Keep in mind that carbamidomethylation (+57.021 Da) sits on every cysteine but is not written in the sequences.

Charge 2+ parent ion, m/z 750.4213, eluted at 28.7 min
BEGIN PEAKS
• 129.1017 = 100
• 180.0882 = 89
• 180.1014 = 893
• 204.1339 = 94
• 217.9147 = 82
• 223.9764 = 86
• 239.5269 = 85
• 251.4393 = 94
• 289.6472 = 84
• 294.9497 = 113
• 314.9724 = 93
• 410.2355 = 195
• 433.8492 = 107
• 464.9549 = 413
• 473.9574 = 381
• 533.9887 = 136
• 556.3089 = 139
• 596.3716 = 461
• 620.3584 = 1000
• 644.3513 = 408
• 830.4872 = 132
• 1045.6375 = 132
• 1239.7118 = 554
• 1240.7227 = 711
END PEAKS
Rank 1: IM(ox)PPSKPHPPVVGK
Confidence: 0.90
Modifications: oxidation on M2
Theoretical neutral mass: 1498.8330 Da
Mass error: -3.3 ppm
From protein: Fibronectin type 3 and ankyrin repeat domains protein 1 (FANK1, Q8TC84)
Protein positions: 6-19
Protein's organism: Homo sapiens
Observed mass: 1498.828 Da
Marked peaks: 204.1339 y2, 596.3716 y6, 830.4872 y8, 1239.7118 y12, 620.3584 y12^2+, 129.1017 y1-18, 410.2355 int(PPSK), 644.3513 int(PPSKPH), 1240.7227 y12 isotope

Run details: The sample material stems from Homo sapiens. Cleavage enzyme: trypsin. The method of fragmentation was HCD.